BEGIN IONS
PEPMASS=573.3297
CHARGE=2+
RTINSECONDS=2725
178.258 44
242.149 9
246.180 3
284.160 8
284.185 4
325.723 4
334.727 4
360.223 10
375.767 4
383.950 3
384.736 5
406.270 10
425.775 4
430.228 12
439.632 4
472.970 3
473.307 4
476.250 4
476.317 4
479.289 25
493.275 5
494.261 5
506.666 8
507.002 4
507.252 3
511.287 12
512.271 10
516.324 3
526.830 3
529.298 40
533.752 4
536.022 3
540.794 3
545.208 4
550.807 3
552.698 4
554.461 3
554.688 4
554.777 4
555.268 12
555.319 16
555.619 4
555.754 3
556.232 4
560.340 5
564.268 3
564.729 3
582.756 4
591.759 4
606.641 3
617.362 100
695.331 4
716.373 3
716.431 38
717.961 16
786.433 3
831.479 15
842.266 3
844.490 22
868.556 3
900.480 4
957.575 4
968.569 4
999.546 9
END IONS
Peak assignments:
246.180  y2
360.223  y3
473.307  y4
560.340  y5
617.362  y6
716.431  y7
844.490  y8
957.575  y9
479.289  y9^2
430.228  b4
529.298  b5
786.433  b8
900.480  b9
999.546  b10
284.160  b3-H2O
511.287  b5-H2O
512.271  b5-NH3
242.149  LQ internal
Rank 1: STLQVGSLNVK
Confidence: 99%
PTMs: none
Elemental formula: C49H88N14O17
Mass error: -0.3 ppm
Organism: Homo sapiens
Observed mass: 1144.645 Da

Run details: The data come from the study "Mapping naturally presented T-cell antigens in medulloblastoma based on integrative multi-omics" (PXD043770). In terms of species, the sample is from Homo sapiens. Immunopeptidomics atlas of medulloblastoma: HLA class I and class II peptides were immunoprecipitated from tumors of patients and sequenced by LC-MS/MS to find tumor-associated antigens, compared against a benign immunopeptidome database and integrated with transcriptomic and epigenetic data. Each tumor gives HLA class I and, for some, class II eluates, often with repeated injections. Recorded for this sample: material: brain tumor tissue; clinical group: medulloblastoma; extract: HLA class I immunoprecipitation (W6/32). Protease: none. Run on Orbitrap Fusion Lumos, fragmented with CID.